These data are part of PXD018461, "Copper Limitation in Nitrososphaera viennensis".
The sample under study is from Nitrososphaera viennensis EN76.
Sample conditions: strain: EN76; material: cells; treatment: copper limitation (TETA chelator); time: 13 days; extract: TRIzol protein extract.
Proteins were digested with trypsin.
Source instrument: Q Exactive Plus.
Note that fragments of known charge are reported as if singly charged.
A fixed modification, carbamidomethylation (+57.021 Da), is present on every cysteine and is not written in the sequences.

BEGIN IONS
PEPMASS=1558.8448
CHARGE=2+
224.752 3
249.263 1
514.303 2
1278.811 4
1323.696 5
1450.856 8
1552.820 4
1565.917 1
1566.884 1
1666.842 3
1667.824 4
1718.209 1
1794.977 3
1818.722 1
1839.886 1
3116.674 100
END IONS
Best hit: ISIPEAERQALDIDDGDLVQVIVIPIER - 0.60; alternatively another sequence or form - 0.40
Neutral mass: 3115.675 Da
Fragment matches: 514.303 -> y4, 1278.811 -> y11, 1323.696 -> b12, 1450.856 -> y13, 1565.917 -> y14, 1666.842 -> b15